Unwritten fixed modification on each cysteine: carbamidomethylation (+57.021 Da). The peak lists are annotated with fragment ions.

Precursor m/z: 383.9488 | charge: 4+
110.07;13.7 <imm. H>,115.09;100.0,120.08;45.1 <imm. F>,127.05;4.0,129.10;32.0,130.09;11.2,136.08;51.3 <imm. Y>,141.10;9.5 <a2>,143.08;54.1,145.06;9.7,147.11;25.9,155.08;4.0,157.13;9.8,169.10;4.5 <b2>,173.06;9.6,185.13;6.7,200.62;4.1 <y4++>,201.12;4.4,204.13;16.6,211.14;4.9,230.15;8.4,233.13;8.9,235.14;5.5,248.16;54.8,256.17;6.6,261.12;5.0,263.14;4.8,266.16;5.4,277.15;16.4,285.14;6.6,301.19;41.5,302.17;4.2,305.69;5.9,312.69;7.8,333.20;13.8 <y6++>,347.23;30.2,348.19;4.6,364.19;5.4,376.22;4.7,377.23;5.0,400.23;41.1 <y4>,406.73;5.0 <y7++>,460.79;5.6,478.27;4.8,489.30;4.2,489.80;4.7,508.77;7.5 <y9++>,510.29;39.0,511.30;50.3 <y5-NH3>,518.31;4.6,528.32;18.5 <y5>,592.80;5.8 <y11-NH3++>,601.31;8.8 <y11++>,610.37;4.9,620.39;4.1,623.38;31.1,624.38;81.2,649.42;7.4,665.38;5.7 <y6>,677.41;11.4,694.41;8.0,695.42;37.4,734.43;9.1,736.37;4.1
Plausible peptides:
  APYGQGFFHKPAGR (0.99)
Modifications: none
Theoretical neutral mass: 1531.7684 Da
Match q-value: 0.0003
Observed mass: 1531.766 Da

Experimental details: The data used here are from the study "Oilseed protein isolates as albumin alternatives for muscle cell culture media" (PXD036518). Recorded for this sample: organism: Brassica napus; material: rapeseed protein isolate; extract: alkaline extraction, acid precipitation, soluble at pH 7.2, ultrafiltration 3 kDa. Cleavage enzyme: trypsin. Mass spectrometer: Orbitrap Exploris 480. Fragmentation method: HCD.